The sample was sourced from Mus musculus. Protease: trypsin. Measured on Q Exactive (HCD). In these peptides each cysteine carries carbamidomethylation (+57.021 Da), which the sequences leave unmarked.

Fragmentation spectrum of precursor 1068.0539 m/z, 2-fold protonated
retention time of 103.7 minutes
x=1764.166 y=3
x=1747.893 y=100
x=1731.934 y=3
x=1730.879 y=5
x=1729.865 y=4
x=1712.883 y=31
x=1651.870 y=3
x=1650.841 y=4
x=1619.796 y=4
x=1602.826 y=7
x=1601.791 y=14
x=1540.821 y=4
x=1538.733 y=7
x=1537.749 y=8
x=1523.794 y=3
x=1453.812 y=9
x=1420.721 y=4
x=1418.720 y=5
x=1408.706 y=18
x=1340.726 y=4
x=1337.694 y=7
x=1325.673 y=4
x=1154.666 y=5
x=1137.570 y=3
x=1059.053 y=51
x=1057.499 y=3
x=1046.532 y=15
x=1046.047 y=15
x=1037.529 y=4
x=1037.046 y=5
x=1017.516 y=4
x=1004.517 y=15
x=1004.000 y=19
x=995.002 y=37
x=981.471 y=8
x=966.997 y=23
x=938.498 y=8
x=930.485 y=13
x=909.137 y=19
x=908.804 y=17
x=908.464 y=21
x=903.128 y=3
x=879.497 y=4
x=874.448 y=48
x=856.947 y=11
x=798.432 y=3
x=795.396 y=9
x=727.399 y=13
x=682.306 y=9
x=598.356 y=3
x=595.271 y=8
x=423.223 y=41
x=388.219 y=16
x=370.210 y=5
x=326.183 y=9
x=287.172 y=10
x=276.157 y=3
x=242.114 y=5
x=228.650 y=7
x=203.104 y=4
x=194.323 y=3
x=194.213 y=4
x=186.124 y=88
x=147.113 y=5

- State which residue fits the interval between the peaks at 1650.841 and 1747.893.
  Observed difference: 97.052. Matching residue: proline (P). Residue mass: 97.053.

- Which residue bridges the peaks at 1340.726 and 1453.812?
  They sit 113.086 apart, and that matches leucine or isoleucine (L/I) (residue mass 113.084).

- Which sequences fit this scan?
  TTGKPIEASIRGELSGDFEK [99%]

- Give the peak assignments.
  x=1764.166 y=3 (?)
x=1747.893 y=100 (y(16))
x=1731.934 y=3 (?)
x=1730.879 y=5 (y(16)-NH3)
x=1729.865 y=4 (y(16)-H2O)
x=1712.883 y=31 (b(17))
x=1651.870 y=3 (?)
x=1650.841 y=4 (y(15))
x=1619.796 y=4 (?)
x=1602.826 y=7 (?)
x=1601.791 y=14 (?)
x=1540.821 y=4 (b(15))
x=1538.733 y=7 (?)
x=1537.749 y=8 (y(14))
x=1523.794 y=3 (b(15)-NH3)
x=1453.812 y=9 (b(14))
x=1420.721 y=4 (?)
x=1418.720 y=5 (?)
x=1408.706 y=18 (y(13))
x=1340.726 y=4 (b(13))
x=1337.694 y=7 (y(12))
x=1325.673 y=4 (?)
x=1154.666 y=5 (b(11))
x=1137.570 y=3 (y(10))
x=1059.053 y=51 (p-H2O^2)
x=1057.499 y=3 (?)
x=1046.532 y=15 (?)
x=1046.047 y=15 (?)
x=1037.529 y=4 (?)
x=1037.046 y=5 (?)
x=1017.516 y=4 (y(19)^2)
x=1004.517 y=15 (?)
x=1004.000 y=19 (?)
x=995.002 y=37 (b(19)^2)
x=981.471 y=8 (y(9))
x=966.997 y=23 (y(18)^2)
x=938.498 y=8 (y(17)^2)
x=930.485 y=13 (b(18)^2)
x=909.137 y=19 (?)
x=908.804 y=17 (?)
x=908.464 y=21 (?)
x=903.128 y=3 (?)
x=879.497 y=4 (?)
x=874.448 y=48 (y(16)^2)
x=856.947 y=11 (b(17)^2)
x=798.432 y=3 (b(8))
x=795.396 y=9 (y(7))
x=727.399 y=13 (b(7))
x=682.306 y=9 (y(6))
x=598.356 y=3 (b(6))
x=595.271 y=8 (y(5))
x=423.223 y=41 (y(3))
x=388.219 y=16 (b(4))
x=370.210 y=5 (b(4)-H2O)
x=326.183 y=9 (?)
x=287.172 y=10 (int TGK)
x=276.157 y=3 (y(2))
x=242.114 y=5 (b(3)-H2O)
x=228.650 y=7 (?)
x=203.104 y=4 (b(2))
x=194.323 y=3 (?)
x=194.213 y=4 (?)
x=186.124 y=88 (int GK)
x=147.113 y=5 (y(1))

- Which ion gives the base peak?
  That peak, m/z 1747.893, is y(16): the last 16 residues (PIEASIRGELSGDFEK), charge 1+.